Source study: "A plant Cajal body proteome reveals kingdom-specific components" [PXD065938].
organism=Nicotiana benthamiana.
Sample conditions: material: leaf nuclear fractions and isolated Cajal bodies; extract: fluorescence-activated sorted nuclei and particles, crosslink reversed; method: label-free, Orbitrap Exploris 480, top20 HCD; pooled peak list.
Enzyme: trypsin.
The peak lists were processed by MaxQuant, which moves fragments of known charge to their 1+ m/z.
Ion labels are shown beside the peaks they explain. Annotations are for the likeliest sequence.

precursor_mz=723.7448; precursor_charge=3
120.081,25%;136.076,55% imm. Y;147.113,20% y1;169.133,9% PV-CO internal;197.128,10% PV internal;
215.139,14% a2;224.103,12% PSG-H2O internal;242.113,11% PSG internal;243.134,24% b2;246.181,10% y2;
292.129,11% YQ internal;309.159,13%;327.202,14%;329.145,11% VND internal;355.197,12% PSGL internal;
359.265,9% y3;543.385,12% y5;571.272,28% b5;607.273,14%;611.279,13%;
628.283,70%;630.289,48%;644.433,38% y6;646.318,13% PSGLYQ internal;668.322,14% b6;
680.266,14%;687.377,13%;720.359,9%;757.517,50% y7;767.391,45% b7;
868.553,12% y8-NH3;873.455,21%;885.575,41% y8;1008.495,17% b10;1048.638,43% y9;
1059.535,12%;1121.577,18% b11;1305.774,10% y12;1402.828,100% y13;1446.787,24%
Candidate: LEVNDPVPSGLYQLTALLVK [0.99]
PTMs: none
Molecular formula: C100H165N23O30
Mass error: +1.5 ppm
Cleavages seen: 14 of 19
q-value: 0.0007
Residues the ladder does not order: L1-E2, V3-D5, S9-G10, A16-L17